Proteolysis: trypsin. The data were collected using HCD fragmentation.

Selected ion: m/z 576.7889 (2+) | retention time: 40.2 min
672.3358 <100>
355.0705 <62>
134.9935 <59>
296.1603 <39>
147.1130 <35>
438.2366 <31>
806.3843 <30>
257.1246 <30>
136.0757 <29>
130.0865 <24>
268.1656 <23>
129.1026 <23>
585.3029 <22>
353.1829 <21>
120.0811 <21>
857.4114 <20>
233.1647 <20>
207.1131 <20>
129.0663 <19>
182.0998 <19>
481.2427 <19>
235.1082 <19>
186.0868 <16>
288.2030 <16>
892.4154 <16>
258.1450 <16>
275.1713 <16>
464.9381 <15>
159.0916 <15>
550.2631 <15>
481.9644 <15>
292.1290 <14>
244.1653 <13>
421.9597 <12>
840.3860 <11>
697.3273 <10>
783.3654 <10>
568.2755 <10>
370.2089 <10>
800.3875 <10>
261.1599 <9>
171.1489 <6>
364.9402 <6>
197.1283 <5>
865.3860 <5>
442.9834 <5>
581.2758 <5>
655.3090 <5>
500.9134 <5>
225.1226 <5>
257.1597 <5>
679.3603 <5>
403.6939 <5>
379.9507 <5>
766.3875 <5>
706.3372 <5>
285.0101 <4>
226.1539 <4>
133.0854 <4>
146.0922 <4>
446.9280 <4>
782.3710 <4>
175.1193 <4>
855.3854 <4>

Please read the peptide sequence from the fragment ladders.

Taking the precursor at m/z 576.7889 with its charge of 2+, we get a neutral mass of 1151.563 Da.

y ladder, read from the C-terminal end, beginning with water plus a proton (19.018):
y1 147.1130: +128.0952 = K
y2 275.1713: +128.0583 = Q
y3 438.2366: +163.0653 = Y
y4 585.3029: +147.0663 = F
y5 672.3358: +87.0329 = S
y6 800.3875: +128.0517 = Q
y7 857.4114: +57.0239 = G
The whole peptide (MH+) lies 295.16 above the last y ion, matching an unassigned stretch

Beginning at a proton (1.007), read the b ions from the N-terminus:
b? 225.1226: +224.1153 = an unassigned stretch
b? 296.1603: +71.0377 = A
b? 353.1829: +57.0226 = G
b? 481.2427: +128.0598 = Q
b? 568.2755: +87.0328 = S

These singly charged ions give only part of the sequence: {224.1153}AGQSFYQK.

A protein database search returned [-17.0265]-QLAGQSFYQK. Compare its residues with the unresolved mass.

The gap of 224.1153 is [-17.0265]-QL, calculated 224.116.
The whole peptide comes to 1151.561 Da, against 1151.563 measured.

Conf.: 0.99
Labelled peaks: [(672.3358, "y5"), (296.1603, "b3"), (147.1130, "y1"), (438.2366, "y3"), (257.1246, "int(AGQ)"), (136.0757, "Y immonium"), (130.0865, "y1-NH3"), (268.1656, "a3"), (129.1026, "y1-H2O"), (585.3029, "y4"), (353.1829, "b4"), (120.0811, "F immonium"), (857.4114, "y7"), (207.1131, "b2-H2O"), (129.0663, "int(AG)"), (481.2427, "b5"), (235.1082, "int(SF)"), (186.0868, "int(GQ)"), (258.1450, "y2-NH3"), (275.1713, "y2"), (550.2631, "b6-H2O"), (292.1290, "int(YQ)"), (840.3860, "y7-NH3"), (697.3273, "b7-H2O"), (783.3654, "y6-NH3"), (568.2755, "b6"), (370.2089, "int(LAGQ)"), (800.3875, "y6"), (197.1283, "a2"), (655.3090, "y5-NH3"), (225.1226, "b2"), (257.1597, "y2-H2O"), (782.3710, "y6-H2O")]